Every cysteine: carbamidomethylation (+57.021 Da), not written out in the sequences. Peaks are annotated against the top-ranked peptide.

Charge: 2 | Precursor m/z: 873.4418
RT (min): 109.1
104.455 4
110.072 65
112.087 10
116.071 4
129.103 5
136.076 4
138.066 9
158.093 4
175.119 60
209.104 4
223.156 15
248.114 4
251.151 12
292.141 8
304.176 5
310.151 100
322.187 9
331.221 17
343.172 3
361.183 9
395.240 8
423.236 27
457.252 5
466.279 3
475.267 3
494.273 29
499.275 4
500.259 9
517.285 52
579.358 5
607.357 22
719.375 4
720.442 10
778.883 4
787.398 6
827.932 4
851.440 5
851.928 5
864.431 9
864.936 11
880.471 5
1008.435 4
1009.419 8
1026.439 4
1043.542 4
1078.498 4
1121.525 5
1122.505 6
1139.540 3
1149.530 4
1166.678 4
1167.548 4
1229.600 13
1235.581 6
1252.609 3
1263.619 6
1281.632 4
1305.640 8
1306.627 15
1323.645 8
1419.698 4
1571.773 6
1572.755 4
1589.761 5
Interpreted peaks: 110.072 (H immonium) | 112.087 (R-NH3 immonium) | 136.076 (Y immonium) | 158.093 (y1-NH3+) | 175.119 (y1+) | 209.104 (int AH) | 223.156 (int HI-CO) | 251.151 (int HI) | 292.141 (b3-H2O+) | 310.151 (b3+) | 322.187 (int AHI) | 331.221 (y2+) | 343.172 (int GER) | 395.240 (a4+) | 423.236 (b4+) | 466.279 (a5+) | 494.273 (b5+) | 499.275 (y4-H2O+) | 500.259 (y4-NH3+) | 517.285 (y4+) | 579.358 (a6+) | 607.357 (b6+) | 720.442 (b7+) | 778.883 (y13-NH3++) | 787.398 (y13++) | 864.431 (prec-H2O++) | 864.936 (prec-NH3++) | 880.471 (b8+) | 1008.435 (y8-H2O+) | 1009.419 (y8-NH3+) | 1026.439 (y8+) | 1043.542 (b9+) | 1121.525 (y9-H2O+) | 1122.505 (y9-NH3+) | 1229.600 (b11+) | 1235.581 (y10-NH3+) | 1252.609 (y10+) | 1305.640 (y11-H2O+) | 1306.627 (y11-NH3+) | 1323.645 (y11+) | 1419.698 (y12-NH3+) | 1571.773 (b14+)
Assignment: TAHIALLCYADGERR
ID confidence: 99%
Mods: only the fixed ones; Calculated mass: 1744.8679 Da; Precursor error: +0.7 ppm; Share of listed intensity explained: 86%; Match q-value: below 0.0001; Protein match: Large ribosomal subunit protein uL2 (rplB, Q7WRC2); Taxon: Bordetella bronchiseptica; Measured neutral mass: 1744.869 Da

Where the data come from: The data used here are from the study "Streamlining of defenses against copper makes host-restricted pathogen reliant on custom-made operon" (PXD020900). Sample species: Bordetella bronchiseptica. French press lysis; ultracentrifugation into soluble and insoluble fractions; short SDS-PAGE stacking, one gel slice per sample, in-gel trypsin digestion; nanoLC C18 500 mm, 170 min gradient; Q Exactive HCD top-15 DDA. Protein digestion was performed with trypsin. Data acquired on Q Exactive.